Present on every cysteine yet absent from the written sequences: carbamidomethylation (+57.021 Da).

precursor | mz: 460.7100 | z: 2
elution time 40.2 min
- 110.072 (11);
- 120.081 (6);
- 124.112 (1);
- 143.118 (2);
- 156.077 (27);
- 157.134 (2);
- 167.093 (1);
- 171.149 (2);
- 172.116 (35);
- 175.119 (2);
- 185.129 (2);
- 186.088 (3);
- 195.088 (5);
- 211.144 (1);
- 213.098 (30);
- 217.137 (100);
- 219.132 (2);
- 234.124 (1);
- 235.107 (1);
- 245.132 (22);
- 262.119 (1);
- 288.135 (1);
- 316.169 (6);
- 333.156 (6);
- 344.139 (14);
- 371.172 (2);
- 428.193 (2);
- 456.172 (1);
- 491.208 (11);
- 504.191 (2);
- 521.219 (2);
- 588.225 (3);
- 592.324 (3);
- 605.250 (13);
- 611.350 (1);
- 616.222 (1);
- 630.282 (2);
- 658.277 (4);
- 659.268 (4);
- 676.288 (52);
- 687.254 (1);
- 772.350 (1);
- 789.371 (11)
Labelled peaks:
a(2): 217.14
y(6): 676.29
y(2): 213.10
y(1): 156.08
b(2): 245.13
y(3): 344.14
y(5): 605.25
y(7): 789.37
y(4): 491.21
imm(H): 110.07
imm(F): 120.08
int. ANF: 333.16
b(3): 316.17
y(2)-H2O: 195.09
y(5)-NH3: 588.23
int. AN: 186.09
int. LA-CO: 157.13
int. LA: 185.13
int. NF: 262.12
y(7)-NH3: 772.35
int. NF-CO: 234.12
Call: MLANFMGH (99%)
Calculated monoisotopic mass: 919.4044 Da | Precursor neutral mass: 919.405 Da

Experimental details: This sample is of Homo sapiens origin. Fragmentation = HCD.